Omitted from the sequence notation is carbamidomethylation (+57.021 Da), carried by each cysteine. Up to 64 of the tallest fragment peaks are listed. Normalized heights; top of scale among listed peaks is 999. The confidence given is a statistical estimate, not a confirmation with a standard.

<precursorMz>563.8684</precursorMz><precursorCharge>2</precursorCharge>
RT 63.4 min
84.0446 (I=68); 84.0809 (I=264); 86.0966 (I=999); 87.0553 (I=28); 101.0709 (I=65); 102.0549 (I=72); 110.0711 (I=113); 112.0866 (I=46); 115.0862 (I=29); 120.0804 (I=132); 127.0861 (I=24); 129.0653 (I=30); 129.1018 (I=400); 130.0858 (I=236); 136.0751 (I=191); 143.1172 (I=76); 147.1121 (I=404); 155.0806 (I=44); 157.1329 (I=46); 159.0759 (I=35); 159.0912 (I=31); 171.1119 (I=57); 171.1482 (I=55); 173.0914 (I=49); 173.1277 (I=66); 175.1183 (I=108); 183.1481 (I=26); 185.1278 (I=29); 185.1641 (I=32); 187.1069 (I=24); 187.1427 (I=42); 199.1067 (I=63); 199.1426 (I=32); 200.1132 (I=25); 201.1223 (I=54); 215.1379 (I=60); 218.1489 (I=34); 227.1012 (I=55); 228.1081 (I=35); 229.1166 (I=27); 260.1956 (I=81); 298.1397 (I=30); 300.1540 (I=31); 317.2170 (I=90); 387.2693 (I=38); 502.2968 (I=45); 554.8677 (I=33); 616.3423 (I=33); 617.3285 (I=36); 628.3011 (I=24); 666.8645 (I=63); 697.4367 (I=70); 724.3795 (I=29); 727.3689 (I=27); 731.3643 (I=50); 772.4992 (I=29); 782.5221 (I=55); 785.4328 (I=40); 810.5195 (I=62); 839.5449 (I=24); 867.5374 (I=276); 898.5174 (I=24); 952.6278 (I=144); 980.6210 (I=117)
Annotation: 86.0966 [immonium L/I] | 147.1121 [y1] | 129.1018 [y1-H2O] | 867.5374 [b9] | 84.0809 [immonium K-NH3] | 130.0858 [y1-NH3] | 952.6278 [a10] | 980.6210 [b10] | 317.2170 [y3] | 260.1956 [y2] | 143.1172 [int GL-CO] | 697.4367 [b7] | 810.5195 [b8] | 215.1379 [int IT] | 171.1119 [int GL] | 171.1482 [a2] | 782.5221 [a8] | 112.0866 [immonium R-NH3] | 157.1329 [int AI-CO] | 187.1427 [int IT-CO] | 159.0759 [int TG] | 199.1426 [b2] | 185.1278 [int AI] | 839.5449 [a9]
Peptide matches:
1. VVRAITGLGLK - 99%
Modifications: none | Elemental formula: C51H95N15O13 | Bond coverage: 5 of 10 | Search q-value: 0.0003 | Residues the ladder does not order: R3-G7

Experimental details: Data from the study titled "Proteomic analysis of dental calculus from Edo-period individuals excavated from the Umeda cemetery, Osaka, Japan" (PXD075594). The sample: organism: Homo sapiens; material: dental calculus (archaeological). The protease here was trypsin. Setup: Q Exactive Plus, HCD.